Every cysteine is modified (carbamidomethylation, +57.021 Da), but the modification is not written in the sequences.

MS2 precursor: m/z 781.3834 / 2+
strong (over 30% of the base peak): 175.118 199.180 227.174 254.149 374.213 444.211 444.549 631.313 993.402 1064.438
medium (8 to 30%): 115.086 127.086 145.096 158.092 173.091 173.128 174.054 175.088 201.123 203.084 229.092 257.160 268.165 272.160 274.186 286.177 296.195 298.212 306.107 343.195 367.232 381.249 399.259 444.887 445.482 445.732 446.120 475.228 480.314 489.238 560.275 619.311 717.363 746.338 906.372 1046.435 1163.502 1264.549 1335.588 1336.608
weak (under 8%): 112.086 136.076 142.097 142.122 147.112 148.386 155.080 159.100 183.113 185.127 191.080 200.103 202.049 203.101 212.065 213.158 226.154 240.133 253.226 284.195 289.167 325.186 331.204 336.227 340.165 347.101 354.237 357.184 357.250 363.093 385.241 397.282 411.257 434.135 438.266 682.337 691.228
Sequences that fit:
* VLATIASCDAADAQR	0.99
Monoisotopic mass: 1560.7566 Da
Bond coverage: 12 of 14
Measured neutral mass: 1560.752 Da
Residues the ladder does not order: V1-L2, A13-Q14
Annotation:
y1	175.118
y3	374.213
y4	489.238
y5	560.275
y6	631.313
y7	746.338
y8	906.372
y9	993.402
y10	1064.438
b2	213.158
b3	284.195
b4	385.241
y1-NH3	158.092
y3-NH3	357.184
y10-H2O	1046.435
b4-H2O	367.232
b5-H2O	480.314
a4	357.250
internal IAS-H2O	254.149
internal LAT-H2O	268.165
internal IAS	272.160
internal LAT	286.177
internal CDA	347.101
internal SCD	363.093
internal LATI	399.259
internal ASCD	434.135
immonium R-NH3	112.086

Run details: Peptides were produced with trypsin as the protease. Mass spectrometer Q Exactive, fragmentation HCD.